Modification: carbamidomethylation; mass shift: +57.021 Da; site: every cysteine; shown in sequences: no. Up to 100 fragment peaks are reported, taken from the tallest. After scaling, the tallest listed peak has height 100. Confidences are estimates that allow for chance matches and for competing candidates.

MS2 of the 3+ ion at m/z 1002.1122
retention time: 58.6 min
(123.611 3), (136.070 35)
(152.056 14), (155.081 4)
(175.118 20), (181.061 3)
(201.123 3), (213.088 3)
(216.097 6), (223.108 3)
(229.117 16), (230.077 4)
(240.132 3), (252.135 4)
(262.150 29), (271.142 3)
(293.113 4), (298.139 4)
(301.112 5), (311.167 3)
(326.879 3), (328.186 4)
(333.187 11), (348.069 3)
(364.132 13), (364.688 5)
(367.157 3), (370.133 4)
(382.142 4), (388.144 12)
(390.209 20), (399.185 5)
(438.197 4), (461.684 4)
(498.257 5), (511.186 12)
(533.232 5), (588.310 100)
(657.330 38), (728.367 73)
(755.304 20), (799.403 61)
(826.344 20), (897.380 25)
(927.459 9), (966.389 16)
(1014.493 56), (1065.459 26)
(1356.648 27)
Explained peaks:
* 175.118 = y1
* 262.150 = y2
* 333.187 = y3
* 390.209 = y4
* 588.310 = y6
* 755.304 = y7
* 826.344 = y8
* 897.380 = y9
* 382.142 = b3
* 511.186 = b4
* 966.389 = b9
* 1065.459 = b10
* 657.330 = y7-H3PO4
* 728.367 = y8-H3PO4
* 364.688 = y8-H3PO4^2
* 799.403 = y9-H3PO4
* 927.459 = y10-H3PO4
* 1014.493 = y11-H3PO4
* 1356.648 = y15-H3PO4
* 364.132 = b3-H2O
* 155.081 = int. GP
* 201.123 = int. LS
* 216.097 = int. SQ
* 229.117 = int. EV
* 230.077 = int. GGD
* 293.113 = int. YE
* 301.112 = int. AGGD
* 328.186 = int. EVV
* 399.185 = int. PTAE
* 498.257 = int. PTAEV
Matches:
1. MSYEGPTAEVVEVSAGGDLSQAAS(ph)PTGASR, confident
PTMs: phosphorylation on S24
Molecular formula: C121H195N34O51PS
Monoisotopic mass: 3003.3169 Da
Precursor mass error: -0.7 ppm
Share of listed intensity explained: 85%
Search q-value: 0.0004
Neutral mass: 3003.315 Da

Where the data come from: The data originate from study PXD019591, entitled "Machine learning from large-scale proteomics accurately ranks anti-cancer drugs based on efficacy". This one is from Homo sapiens. Recorded for this sample: material: cancer cell line. Protease: trypsin. Instrument used: Q Exactive Plus.